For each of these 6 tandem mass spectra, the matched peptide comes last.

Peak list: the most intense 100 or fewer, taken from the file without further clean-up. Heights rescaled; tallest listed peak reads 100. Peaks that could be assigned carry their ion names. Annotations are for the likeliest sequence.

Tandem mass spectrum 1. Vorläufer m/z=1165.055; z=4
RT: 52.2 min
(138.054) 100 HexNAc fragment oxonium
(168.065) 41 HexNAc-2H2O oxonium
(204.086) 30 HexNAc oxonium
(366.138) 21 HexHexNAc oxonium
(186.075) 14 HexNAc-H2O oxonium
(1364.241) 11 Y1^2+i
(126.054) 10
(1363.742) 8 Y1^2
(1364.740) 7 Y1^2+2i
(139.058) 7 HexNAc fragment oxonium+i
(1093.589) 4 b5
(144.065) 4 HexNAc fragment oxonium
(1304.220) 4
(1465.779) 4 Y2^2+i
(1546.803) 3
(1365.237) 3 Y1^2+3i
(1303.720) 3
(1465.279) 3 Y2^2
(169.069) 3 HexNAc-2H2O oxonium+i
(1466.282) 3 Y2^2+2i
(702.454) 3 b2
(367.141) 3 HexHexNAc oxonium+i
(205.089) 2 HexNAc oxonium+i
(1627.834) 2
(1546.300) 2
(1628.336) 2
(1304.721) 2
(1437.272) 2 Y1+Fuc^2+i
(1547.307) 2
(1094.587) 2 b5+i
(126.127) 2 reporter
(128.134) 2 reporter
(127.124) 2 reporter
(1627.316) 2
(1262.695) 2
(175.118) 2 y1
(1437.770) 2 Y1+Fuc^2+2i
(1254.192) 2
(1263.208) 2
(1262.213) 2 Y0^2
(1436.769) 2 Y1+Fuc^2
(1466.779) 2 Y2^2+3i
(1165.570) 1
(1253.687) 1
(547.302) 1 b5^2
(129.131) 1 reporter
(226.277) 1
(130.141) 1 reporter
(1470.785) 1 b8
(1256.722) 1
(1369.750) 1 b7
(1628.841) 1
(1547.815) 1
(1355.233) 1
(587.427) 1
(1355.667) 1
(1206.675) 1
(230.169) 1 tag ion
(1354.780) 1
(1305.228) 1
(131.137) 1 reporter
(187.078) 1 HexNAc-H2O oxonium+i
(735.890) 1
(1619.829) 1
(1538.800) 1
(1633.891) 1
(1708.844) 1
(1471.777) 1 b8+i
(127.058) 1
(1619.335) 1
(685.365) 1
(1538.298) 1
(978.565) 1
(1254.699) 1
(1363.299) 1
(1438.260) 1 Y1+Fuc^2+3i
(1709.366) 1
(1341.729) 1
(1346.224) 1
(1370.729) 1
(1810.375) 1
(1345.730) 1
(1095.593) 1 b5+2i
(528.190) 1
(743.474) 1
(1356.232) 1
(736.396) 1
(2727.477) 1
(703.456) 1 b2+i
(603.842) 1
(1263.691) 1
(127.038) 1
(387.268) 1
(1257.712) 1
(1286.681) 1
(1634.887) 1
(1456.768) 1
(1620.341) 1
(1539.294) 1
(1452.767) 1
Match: (tmt)-K(tmt)DFEDLYTPVN(HexNAc5Hex6Fuc1)GSIVIVR
Assignment confidence: strong
Next best: none close
Elemental formula: C192[13C]8H324N30[15N]2O92
Backbone bonds with an ion: 5 of 17

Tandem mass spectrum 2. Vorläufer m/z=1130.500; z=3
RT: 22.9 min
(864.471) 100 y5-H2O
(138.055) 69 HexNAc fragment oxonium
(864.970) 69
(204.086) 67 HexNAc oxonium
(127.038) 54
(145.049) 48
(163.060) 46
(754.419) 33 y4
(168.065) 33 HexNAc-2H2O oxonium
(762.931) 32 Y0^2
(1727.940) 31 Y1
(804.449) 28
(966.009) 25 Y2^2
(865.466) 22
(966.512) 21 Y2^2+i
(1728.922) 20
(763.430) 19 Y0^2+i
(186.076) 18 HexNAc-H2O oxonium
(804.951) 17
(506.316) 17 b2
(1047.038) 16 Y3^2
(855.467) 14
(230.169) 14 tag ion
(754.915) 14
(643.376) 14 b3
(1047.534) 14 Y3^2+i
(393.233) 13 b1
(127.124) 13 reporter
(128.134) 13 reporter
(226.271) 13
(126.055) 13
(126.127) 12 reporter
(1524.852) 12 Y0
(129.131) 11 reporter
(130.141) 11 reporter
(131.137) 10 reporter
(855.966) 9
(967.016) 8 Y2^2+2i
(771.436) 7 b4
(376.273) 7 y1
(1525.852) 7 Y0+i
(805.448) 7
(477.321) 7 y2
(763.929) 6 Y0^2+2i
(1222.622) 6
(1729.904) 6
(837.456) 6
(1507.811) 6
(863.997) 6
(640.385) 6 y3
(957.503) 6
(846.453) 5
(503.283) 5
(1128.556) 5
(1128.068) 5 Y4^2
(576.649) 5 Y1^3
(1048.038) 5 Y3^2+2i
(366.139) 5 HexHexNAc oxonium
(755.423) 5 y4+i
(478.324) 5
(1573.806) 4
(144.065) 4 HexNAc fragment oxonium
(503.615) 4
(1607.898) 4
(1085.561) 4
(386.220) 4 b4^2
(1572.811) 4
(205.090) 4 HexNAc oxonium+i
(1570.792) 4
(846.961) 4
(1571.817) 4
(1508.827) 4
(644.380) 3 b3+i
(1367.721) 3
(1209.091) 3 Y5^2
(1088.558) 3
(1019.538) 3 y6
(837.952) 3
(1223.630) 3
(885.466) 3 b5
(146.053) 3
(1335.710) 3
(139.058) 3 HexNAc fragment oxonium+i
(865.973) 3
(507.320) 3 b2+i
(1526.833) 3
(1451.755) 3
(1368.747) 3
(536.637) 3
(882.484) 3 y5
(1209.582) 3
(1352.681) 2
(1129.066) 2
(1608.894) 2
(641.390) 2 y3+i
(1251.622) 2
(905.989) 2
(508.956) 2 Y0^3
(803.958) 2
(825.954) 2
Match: (tmt)-YIHQN(HexNAc2Hex9)YTK(tmt)
Assignment confidence: strong
Next best: none close
Elemental formula: C135[13C]8H227N17[15N]2O73
Backbone bonds with an ion: 7 of 7

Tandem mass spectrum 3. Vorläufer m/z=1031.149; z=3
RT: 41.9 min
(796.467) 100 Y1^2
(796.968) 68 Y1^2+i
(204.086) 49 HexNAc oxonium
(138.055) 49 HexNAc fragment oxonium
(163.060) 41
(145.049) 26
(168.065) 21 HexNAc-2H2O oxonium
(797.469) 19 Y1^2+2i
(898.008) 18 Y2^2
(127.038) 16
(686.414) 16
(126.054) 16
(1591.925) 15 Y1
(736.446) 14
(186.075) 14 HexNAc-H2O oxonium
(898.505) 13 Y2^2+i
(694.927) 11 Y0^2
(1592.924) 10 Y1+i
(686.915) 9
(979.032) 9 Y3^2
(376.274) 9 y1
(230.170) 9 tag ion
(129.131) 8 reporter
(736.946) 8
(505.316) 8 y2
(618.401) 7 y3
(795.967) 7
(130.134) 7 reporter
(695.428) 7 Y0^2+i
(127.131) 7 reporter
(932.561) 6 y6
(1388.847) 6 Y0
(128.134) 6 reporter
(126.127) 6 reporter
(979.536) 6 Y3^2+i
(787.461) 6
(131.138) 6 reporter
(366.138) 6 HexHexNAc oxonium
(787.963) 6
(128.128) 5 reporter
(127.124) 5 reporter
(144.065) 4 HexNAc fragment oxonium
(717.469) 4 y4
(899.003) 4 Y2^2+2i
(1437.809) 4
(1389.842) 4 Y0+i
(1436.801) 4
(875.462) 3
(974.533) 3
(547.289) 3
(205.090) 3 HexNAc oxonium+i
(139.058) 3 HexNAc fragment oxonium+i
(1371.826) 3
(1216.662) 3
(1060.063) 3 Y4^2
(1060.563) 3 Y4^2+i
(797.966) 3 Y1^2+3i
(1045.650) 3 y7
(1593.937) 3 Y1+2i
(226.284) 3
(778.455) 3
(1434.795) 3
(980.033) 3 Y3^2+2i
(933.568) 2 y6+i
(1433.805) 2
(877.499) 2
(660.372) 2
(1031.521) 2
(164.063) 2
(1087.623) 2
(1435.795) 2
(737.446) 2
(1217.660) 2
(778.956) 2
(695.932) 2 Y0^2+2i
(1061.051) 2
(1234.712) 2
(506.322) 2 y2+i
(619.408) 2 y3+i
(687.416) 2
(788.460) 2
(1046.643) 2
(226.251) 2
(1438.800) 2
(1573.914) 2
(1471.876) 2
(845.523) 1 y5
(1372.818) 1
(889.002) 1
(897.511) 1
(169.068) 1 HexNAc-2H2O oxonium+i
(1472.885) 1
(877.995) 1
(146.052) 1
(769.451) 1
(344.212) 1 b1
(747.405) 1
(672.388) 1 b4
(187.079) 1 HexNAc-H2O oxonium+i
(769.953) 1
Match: (tmt)-N(HexNAc2Hex8)ISQVLEK(tmt)
Assignment confidence: strong
Next best: none close
Elemental formula: C120[13C]8H217N15[15N]2O68
Backbone bonds with an ion: 7 of 7

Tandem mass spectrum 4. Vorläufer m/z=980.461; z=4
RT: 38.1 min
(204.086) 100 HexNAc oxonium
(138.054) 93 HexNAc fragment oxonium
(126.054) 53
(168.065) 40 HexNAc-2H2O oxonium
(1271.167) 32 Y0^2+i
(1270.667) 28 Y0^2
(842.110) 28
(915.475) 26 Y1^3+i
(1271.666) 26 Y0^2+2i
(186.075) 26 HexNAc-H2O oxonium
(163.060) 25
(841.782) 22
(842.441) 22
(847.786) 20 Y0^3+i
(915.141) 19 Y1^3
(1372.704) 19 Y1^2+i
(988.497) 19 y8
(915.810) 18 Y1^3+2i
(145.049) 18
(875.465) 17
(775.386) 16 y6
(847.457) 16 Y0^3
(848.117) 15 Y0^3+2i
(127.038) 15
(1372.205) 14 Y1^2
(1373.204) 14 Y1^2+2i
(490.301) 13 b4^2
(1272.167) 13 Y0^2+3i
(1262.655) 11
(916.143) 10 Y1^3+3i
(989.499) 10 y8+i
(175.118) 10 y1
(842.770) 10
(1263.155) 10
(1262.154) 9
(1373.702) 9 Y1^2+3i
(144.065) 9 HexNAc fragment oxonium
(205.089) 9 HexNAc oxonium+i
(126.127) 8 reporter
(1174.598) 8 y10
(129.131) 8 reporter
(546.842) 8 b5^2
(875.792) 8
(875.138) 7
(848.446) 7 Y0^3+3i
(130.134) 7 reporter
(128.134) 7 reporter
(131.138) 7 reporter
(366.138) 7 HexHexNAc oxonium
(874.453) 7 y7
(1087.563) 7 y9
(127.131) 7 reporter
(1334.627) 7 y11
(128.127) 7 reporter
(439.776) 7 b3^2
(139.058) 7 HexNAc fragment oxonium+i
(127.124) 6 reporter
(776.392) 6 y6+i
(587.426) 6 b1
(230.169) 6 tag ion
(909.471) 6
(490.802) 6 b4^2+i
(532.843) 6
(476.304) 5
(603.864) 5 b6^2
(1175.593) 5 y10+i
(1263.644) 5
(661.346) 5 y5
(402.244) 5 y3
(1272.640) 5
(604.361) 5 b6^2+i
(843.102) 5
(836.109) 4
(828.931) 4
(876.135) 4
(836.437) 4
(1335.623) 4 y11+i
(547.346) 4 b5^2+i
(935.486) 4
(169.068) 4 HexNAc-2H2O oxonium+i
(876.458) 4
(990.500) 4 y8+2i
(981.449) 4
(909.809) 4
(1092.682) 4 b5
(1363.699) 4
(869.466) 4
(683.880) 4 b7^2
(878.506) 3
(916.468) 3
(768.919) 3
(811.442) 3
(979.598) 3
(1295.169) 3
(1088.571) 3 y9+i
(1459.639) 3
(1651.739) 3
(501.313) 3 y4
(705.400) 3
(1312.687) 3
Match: (tmt)-K(tmt)YQTLN(HexNAc2Hex6)C(cam)SVNVNC(cam)VNIR
Assignment confidence: strong
Next best: none close
Elemental formula: C154[13C]8H270N32[15N]2O72S2
Backbone bonds with an ion: 14 of 16

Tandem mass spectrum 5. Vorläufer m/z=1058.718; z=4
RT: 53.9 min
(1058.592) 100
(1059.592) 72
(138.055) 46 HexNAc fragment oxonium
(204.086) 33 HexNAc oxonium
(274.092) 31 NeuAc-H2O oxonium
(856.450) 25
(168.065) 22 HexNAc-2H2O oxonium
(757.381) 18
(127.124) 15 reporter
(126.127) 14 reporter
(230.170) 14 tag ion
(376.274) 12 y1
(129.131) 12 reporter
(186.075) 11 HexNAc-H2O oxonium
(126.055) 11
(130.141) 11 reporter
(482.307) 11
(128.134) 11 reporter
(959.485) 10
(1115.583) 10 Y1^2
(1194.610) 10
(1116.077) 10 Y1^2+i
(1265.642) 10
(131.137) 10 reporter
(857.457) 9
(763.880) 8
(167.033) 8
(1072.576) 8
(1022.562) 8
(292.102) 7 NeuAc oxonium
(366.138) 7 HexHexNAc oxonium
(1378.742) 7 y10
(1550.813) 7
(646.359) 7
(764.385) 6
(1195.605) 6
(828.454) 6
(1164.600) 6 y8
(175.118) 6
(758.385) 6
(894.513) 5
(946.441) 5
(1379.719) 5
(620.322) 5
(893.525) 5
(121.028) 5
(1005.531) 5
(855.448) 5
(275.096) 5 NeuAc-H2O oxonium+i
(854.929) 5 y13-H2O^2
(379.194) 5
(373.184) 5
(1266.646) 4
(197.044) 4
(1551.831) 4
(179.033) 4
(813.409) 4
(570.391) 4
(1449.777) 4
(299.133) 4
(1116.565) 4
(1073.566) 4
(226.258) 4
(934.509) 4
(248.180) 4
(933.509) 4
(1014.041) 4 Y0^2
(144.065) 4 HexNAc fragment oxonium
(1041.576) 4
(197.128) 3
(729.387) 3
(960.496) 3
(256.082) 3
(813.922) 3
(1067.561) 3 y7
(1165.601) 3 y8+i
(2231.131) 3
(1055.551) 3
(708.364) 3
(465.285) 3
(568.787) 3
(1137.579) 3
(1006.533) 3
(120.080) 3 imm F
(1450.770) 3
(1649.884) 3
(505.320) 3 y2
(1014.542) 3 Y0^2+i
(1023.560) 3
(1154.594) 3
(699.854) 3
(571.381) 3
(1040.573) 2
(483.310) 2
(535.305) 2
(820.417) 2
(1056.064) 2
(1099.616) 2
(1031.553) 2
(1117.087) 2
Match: (tmt)-AFN(HexNAc4Hex5NeuAc2)STLPTMAQMEK(tmt)
Assignment confidence: strong
Next best: none close
Elemental formula: C167[13C]8H285N25[15N]2O87S2
Backbone bonds with an ion: 5 of 13

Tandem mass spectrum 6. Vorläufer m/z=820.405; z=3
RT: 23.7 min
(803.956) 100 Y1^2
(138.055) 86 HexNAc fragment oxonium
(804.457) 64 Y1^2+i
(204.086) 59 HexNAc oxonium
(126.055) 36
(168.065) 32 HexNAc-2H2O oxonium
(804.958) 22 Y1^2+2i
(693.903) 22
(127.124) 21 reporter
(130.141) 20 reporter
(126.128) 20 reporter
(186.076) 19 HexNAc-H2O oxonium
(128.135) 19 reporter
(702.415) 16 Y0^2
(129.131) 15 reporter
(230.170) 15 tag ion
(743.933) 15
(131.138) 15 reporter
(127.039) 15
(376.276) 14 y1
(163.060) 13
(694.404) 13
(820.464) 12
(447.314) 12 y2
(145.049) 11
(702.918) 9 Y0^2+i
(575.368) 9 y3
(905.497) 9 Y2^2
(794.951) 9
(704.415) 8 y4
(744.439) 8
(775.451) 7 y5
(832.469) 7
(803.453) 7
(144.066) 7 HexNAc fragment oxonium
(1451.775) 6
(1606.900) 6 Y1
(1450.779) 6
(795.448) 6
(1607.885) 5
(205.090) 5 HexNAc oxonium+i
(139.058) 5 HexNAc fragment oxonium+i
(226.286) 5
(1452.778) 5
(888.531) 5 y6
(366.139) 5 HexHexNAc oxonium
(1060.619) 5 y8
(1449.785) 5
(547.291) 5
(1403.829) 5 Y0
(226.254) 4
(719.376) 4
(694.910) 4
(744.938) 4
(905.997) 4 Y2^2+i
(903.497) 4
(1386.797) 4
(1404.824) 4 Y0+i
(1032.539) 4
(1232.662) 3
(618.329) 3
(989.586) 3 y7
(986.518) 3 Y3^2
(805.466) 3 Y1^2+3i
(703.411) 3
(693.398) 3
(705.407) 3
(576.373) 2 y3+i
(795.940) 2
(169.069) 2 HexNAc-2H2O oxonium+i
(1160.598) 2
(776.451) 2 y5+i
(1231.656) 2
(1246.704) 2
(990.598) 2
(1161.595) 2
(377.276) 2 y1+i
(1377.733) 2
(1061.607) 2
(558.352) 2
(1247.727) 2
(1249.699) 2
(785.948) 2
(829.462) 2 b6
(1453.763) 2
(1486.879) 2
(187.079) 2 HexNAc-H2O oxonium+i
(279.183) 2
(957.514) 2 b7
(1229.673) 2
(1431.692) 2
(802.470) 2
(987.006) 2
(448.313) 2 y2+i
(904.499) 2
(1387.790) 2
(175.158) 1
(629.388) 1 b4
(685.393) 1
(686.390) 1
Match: (tmt)-N(HexNAc2Hex4)ATLAEQAK(tmt) via the M+1 peak
Assignment confidence: strong
Next best: none close
Elemental formula: C95[13C]8H174N16[15N]2O49
Backbone bonds with an ion: 8 of 8

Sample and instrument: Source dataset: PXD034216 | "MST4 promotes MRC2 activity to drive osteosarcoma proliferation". Organism(s): Homo sapiens. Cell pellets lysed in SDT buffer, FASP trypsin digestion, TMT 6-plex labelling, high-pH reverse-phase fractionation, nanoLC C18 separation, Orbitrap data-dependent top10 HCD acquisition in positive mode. The sample: strain: SaOS-2; material: osteosarcoma cells; tmt mix: MST4 overexpression and empty vector control, three replicates each. The protease used was trypsin. Which instrument and fragmentation? Orbitrap Fusion and HCD.